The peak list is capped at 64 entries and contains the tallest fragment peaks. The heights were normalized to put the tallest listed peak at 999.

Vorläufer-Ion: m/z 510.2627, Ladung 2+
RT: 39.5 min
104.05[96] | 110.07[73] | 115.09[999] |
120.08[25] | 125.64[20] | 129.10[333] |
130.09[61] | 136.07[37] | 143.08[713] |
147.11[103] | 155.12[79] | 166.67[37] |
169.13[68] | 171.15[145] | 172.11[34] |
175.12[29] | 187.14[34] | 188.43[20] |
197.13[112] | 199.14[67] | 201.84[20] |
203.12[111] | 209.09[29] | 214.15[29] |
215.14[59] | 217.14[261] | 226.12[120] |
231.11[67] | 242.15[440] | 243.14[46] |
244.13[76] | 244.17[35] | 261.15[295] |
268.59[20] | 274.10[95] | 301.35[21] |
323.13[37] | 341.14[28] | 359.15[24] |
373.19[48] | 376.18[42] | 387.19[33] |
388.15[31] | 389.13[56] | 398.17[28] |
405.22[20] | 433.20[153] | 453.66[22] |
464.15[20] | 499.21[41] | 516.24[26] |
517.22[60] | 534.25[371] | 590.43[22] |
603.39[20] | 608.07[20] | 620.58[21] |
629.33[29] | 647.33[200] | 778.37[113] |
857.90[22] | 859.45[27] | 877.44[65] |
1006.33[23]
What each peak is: 104.05 imm(M) | 115.09 a1 | 129.10 y1-H2O | 130.09 y1-NH3 | 143.08 b1 | 147.11 y1 | 187.14 int IT-CO | 197.13 int IT-H2O | 203.12 int VM-CO | 214.15 a2 | 215.14 int IT | 231.11 int VM | 242.15 b2 | 243.14 y2-H2O | 244.13 y2-NH3 | 261.15 y2 | 274.10 int TGD | 359.15 y3-NH3 | 373.19 b3 | 376.18 y3 | 387.19 int ITGD | 388.15 int TGDN | 433.20 y4 | 516.24 y5-H2O | 517.22 y5-NH3 | 534.25 y5 | 629.33 y6-H2O | 647.33 y6 | 778.37 y7 | 877.44 y8
Sequence: (carb)-VVMITGDNK
P(correct): 99%
Alternatives: none found
Modified residues: carbamylation on the N-terminus | Molecular formula: C42H74N12O15S | Matched intensity: 76% | Bonds covered: 8 of 8 | Protein match: Sarcoplasmic/endoplasmic reticulum calcium ATPase 3 (ATP2A3, Q93084) | Residues: 621-629 | Taxon: Homo sapiens

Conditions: The sample was prepared from Homo sapiens. Sample conditions: clinical group: histologically normal; time: adult; material: platelets; extract: basic reversed-phase peptide fractionation; method: basic reversed-phase fractionation, LTQ Orbitrap Velos; fraction: 06. Protein cleavage by trypsin. Fragmentation = HCD.